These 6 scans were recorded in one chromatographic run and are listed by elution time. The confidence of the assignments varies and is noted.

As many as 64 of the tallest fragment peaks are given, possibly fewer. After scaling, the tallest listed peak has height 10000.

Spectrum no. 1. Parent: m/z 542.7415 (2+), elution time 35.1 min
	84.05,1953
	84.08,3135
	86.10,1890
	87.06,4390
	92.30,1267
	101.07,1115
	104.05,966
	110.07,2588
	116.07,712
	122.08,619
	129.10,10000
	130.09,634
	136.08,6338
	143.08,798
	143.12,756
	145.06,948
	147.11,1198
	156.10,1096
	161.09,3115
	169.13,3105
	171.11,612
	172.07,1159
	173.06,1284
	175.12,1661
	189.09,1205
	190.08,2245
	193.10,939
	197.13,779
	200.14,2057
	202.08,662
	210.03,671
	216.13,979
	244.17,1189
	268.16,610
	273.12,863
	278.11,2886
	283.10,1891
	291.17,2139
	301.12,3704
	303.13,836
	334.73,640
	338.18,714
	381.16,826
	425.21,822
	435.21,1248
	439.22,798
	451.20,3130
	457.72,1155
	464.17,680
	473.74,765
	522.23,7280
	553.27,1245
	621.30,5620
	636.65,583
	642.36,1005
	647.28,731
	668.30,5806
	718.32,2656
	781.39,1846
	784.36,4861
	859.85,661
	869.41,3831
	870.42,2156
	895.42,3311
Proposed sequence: N[Deamidated]GQYVAC[Carbamidomethyl]GSK
Assignment confidence: 0.98
Could also be: none found
Protein match: U3 small nucleolar RNA-associated protein 18 homolog (Utp18, Q5SSI6)
Location: 432-441
Interpreted peaks: imm Q-NH3 = 84.05, imm K-NH3 = 84.08, imm Q = 101.07, y1-H2O = 129.10, y1-NH3 = 130.09, imm Y = 136.08, a2 = 145.06, y1 = 147.11, b2 = 173.06, y2-H2O = 216.13, a3 = 273.12, b3-H2O = 283.10, y3 = 291.17, b3 = 301.12, y4 = 451.20, b4 = 464.17, y5 = 522.23, y6 = 621.30, y7 = 784.36

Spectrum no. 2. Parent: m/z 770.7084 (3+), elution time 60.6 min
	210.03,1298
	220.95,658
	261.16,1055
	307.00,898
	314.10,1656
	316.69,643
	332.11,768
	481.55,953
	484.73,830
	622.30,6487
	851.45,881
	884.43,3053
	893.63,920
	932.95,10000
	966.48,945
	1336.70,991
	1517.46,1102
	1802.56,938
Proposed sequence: EDSLPPEEAREPSGESPIQNK at M+1
Assignment confidence: 0.60
Could also be: none found
Interpreted peaks: y2 = 261.16, b3-H2O = 314.10, b3 = 332.11, y16 2+ = 884.43, y17 2+ = 932.95

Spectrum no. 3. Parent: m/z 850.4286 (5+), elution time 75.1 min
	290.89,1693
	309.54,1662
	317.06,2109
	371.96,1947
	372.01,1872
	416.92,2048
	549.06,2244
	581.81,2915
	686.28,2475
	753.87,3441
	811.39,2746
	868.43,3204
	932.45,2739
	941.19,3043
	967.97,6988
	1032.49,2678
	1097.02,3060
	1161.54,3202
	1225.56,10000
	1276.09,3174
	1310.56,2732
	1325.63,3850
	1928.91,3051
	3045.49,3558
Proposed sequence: IAISTPTSKPAAAGQTTTVEEQEAELDQTDGHREPPQSVR at M+2
Assignment confidence: 0.60
Could also be: none found
Interpreted peaks: y10 2+ = 581.81, y13 2+ = 753.87, y14 2+ = 811.39, y16 2+ = 932.45, y17 2+ = 967.97, y18 2+ = 1032.49, y21 2+ = 1225.56

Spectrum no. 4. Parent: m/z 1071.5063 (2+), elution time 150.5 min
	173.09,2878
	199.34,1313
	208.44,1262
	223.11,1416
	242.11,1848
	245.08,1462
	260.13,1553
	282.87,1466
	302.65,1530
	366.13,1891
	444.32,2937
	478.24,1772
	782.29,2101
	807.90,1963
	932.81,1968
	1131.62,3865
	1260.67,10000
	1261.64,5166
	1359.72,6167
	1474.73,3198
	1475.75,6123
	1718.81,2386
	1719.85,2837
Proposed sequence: TASYDEDVETYFFEALLK at M+1
Assignment confidence: 0.90
Could also be: none found
Protein match: Small subunit processome component 20 homolog (Utp20, Q5XG71)
Location: 37-54
Interpreted peaks: b2 = 173.09, b3-H2O = 242.11, int DE = 245.08, b3 = 260.13, int SYD = 366.13, y4 = 444.32, b7 = 782.29, y9 = 1131.62, y10 = 1260.67, y11 = 1359.72, y12 = 1474.73, y14 = 1718.81

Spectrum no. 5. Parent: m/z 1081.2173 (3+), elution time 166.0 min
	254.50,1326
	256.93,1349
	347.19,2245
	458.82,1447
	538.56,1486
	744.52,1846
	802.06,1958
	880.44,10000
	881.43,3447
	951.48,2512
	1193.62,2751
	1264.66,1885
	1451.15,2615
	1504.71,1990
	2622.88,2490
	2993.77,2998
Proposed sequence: LNLQSVTEQSSLEDFLATAELAGTEFVAEK at M+1
Assignment confidence: 0.55
Could also be: none found
Interpreted peaks: y3 = 347.19, y8 = 880.44, y9 = 951.48, y11 = 1193.62

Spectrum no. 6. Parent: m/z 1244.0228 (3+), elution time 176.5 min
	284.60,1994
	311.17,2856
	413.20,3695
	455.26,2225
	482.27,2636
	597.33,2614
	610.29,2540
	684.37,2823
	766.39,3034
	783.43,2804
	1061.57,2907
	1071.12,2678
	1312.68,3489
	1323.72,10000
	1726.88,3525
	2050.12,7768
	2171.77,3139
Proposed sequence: AASVINQVLSVPEVSIAPLLELTAYEIFEQDLKK at M+2
Assignment confidence: 0.60
Could also be: none found
Interpreted peaks: b4-H2O = 311.17, int SVPE = 413.20, int VINQ = 455.26, int PEVSIA = 597.33, b7 = 684.37, b8 = 783.43, y10 = 1312.68, y23 2+ = 1323.72, y14 = 1726.88, y17 = 2050.12

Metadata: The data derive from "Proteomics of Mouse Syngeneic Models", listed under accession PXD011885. The origin of the sample is Mus musculus. Experimental condition: strain: MC38; tumor type: colorectal cancer; extract: membrane-enriched fraction. The enzyme used for digestion was trypsin. Data were collected with HCD fragmentation on Q Exactive.